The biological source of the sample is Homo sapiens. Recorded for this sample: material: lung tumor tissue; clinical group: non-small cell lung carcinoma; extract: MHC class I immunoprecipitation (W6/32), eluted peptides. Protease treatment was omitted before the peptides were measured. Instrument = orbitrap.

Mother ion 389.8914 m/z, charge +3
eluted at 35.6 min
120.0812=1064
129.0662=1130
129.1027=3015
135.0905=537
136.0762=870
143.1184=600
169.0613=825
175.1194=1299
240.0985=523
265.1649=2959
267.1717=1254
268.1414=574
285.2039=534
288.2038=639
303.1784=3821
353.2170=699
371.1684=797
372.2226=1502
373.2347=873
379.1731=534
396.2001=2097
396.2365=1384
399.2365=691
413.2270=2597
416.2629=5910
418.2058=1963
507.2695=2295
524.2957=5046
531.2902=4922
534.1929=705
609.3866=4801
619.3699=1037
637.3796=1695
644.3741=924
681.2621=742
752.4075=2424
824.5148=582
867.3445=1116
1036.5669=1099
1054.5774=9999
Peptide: (-17.03)-QQRKIDQRI
How sure: 99%
Modified residues: cyclisation to pyroglutamate on the N-terminus; Precursor error: +0.3 ppm; Cleavages seen: 7 of 8; Protein: Myotubularin-related protein 10 (MTMR10, Q9NXD2); Residues: 305-313; Protein's organism: Homo sapiens
Peak identities: y3 = 416.2629, b4 = 524.2957, y4 = 531.2902, a5 = 609.3866, b6 = 752.4075, b4-NH3 = 507.2695, b3 = 396.2001, b5 = 637.3796, b8 = 1036.5669, b5-H2O = 619.3699, y5 = 644.3741, y3-NH3 = 399.2365, y2 = 288.2038, b3-NH3 = 379.1731, b2 = 240.0985